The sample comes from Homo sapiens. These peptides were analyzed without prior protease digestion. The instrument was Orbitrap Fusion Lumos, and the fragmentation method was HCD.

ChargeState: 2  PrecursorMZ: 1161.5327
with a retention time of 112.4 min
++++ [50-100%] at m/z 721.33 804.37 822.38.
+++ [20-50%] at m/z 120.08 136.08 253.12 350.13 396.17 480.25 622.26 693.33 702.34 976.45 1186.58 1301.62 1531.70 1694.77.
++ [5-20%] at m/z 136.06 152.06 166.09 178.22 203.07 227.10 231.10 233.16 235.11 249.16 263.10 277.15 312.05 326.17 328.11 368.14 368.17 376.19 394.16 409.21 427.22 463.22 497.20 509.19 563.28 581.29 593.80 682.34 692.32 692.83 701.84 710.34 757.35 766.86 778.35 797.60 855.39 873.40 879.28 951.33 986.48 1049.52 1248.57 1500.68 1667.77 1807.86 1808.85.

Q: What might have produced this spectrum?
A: [Gln->pyro-Glu]-QFHPEVTPGPIDTEYLFDSF (very strong, 99%)

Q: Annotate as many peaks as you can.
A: 120.08 imm(F), 136.08 imm(Y), 166.09 y1, 203.07 internal DS, 227.10 internal PE, 231.10 internal TE, 235.11 y2-H2O, 249.16 internal YL-CO, 253.12 y2, 263.10 internal FD, 277.15 internal YL, 326.17 internal PEV, 350.13 y3-H2O, 368.14 y3, 368.17 a3, 376.19 internal LFD, 394.16 internal TEY, 396.17 b3, 427.22 internal PEVT, 463.22 internal LFDS, 480.25 internal PGPID, 497.20 y4-H2O, 509.19 internal DTEY, 581.29 internal PEVTPG, 593.80 b11++, 622.26 b5, 692.83 b13-H2O++, 693.33 a6, 701.84 b13++, 702.34 b13++ 13C, 721.33 b6, 757.35 b14-H2O++, 804.37 b7-H2O, 822.38 b7, 976.45 b9, 1186.58 b11, 1301.62 b12, 1500.68 y13, 1531.70 b14, 1694.77 b15, 1807.86 b16, 1808.85 b16 13C

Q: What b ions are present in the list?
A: b3, b5, b6, b7, b9, b11, b12, b13, b14, b15 and b16.

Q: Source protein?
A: Carbamoyl-phosphate synthase [ammonia], mitochondrial (CPS1, P31327), residues 375 to 394.